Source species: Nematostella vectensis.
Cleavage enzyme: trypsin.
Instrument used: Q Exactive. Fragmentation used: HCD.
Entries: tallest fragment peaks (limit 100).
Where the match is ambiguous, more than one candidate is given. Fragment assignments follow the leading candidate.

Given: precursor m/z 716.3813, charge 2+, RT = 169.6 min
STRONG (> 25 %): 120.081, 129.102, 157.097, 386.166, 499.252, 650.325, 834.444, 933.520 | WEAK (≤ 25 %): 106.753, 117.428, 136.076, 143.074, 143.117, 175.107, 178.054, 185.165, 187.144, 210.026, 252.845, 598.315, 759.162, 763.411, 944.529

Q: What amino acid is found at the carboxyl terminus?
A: Arginine, i.e. R.

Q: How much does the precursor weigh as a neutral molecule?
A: Evaluating 2 × (m/z − 1.00728) gives 1430.748 Da.

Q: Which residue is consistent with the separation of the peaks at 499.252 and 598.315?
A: Observed 99.063, residue mass 99.068, matched to valine (V).

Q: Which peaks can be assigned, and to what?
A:
650.325 y5
763.411 y6 +I
834.444 y7 +A
933.520 y8 +V
157.097 b1 +[+43.0058]-L
386.166 b3 +DN
499.252 b4 +L
598.315 b5 +V
129.102 a1
120.081 Imm-F

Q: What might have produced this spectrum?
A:
1. [+43.0058]-LDNLVAIFDVNR	90%

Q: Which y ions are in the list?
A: y5, y6, y7 and y8.